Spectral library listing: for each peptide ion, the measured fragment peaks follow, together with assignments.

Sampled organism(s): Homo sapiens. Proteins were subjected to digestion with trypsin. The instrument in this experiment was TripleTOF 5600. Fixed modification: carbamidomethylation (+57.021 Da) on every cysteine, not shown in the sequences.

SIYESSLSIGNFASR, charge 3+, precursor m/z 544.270
86.096 30 L/I immonium
87.054 6 N immonium
120.076 8
129.104 7
136.071 15
173.121 11
173.131 13 a2
201.122 15 b2
265.114 9
270.138 6
288.202 7
293.113 10 internal YE
333.186 15 y3
345.147 6
357.179 8
371.202 7
398.179 12
440.779 7
475.218 7 b4-H2O
480.252 13 y4
577.293 9
594.309 26 y5
631.269 8
634.287 15 y6-NH3
649.288 19 b6-H2O
651.312 100 y6
651.346 21
667.294 9 b6
699.344 7
742.428 7
745.387 9
764.404 22 y7
831.353 7
849.430 8
851.399 11
851.449 16 y8
880.534 7
993.630 9
1051.567 11 y10
1138.596 10 y11
Confidence in the match: secure

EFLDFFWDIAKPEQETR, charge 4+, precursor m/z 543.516
86.097 8 L/I immonium
120.082 17 F immonium
129.101 19
159.091 23 W immonium
200.139 14 internal AK
201.125 16
229.115 20
231.107 12
235.109 9
276.165 7 y2
277.113 7 b2
285.084 12
302.119 14
334.155 9 internal FW
344.195 8
355.167 8
372.190 8 b3-H2O
376.192 11
379.158 6
380.182 7 y6 2+
410.191 9
487.216 16 b4-H2O
505.230 14 b4
533.268 8 y4
536.294 8 y9 2+
539.219 6
593.797 19 y10 2+
593.820 9
634.284 6 b5-H2O
662.316 8 y5
686.846 23 y11 2+
742.352 7
759.359 100 y6
760.378 23 y12 2+
760.402 9
799.364 8 b6
870.423 9 y7-NH3
887.453 11 y7
958.493 8 y8
959.494 9 y8 iso1
Confidence in the match: secure

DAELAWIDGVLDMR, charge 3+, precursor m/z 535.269
159.095 33
175.117 20 y1
187.075 35
258.132 33
288.130 13
288.198 15
306.166 60
314.161 20
316.108 27 b3
342.188 15
368.149 13
385.237 20
387.151 13
421.187 40 y3
421.228 13
423.188 13
429.201 33 b4
455.246 13
500.243 75 b5
518.265 13
525.317 13
532.807 13
557.286 13
571.295 13
589.312 15
633.353 28
682.323 13
686.329 29
690.351 73 y6
690.383 47
730.418 13
788.349 24 y7-NH3
805.405 100
806.431 15
918.453 27 y8
971.476 27
Confidence in the match: secure